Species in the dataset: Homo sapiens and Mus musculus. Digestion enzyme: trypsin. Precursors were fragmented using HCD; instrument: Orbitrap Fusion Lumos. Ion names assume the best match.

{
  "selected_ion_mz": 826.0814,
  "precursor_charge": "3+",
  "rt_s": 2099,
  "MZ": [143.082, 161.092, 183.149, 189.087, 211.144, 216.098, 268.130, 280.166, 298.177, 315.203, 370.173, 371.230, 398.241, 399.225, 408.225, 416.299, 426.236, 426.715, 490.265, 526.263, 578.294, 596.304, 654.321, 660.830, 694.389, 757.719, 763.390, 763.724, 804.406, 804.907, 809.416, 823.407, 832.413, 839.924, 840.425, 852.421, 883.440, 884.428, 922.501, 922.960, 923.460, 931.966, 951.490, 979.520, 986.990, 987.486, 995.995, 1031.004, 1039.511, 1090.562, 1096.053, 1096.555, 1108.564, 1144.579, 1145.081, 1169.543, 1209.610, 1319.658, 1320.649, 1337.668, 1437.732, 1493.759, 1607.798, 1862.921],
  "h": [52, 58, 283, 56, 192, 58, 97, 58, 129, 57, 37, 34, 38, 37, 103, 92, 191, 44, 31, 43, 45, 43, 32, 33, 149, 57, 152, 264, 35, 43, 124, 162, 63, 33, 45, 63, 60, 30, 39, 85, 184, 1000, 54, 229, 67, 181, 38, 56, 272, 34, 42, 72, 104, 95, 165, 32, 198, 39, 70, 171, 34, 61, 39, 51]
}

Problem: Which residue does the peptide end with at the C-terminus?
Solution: Lysine, K.

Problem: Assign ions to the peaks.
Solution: 416.299 [y3 +RLK]; 694.389 [y5 +YD]; 809.416 [y6 +D]; 922.501 [y7 +L]; 979.520 [y8 +G]; 490.265 [y8 2+]; 1108.564 [y9 +E]; 1209.610 [y10 +T]; 1337.668 [y11 +Q]; 1493.759 [y13 +GV]; 1607.798 [y14 +N]; 804.406 [y14 2+]; 839.924 [y15 2+ +A]; 883.440 [y16 2+ +S]; 1862.921 [y17 +P]; 931.966 [y17 2+]; 995.995 [y18 2+ +Q]; 1039.511 [y19 2+ +S]; 1096.053 [y20 2+ +L]; 1144.579 [y21 2+ +P]; 763.390 [y21 3+]; 189.087 [b2 +ST]; 399.225 [b4 +PL]; 1090.562 [y9-H2O]; 1319.658 [y11-H2O]; 1320.649 [y11-NH3]; 660.830 [y11-NH3 2+]; 922.960 [y17-H2O 2+]; 923.460 [y17-NH3 2+]; 986.990 [y18-H2O 2+]; 987.486 [y18-NH3 2+]; 1031.004 [y19-NH3 2+]; 268.130 [b3-H2O]; 596.304 [b6-H2O]; 161.092 [a2]; 371.230 [a4]; 183.149 [PL-CO internal]; 211.144 [PL internal]; 216.098 [SQ internal]; 280.166 [PLS-H2O internal]; 298.177 [PLS internal]; 370.173 [PSAN internal]; 426.236 [PLSQ internal]; 526.263 [PSANGV internal]; 763.724 [y21 3+ isotope]; 804.907 [y14 2+ isotope]; 840.425 [y15 2+ isotope]; 1096.555 [y20 2+ isotope]; 1145.081 [y21 2+ isotope]

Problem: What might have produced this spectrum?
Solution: STPLSQPSANGVQTEGLDYDRLK - 99%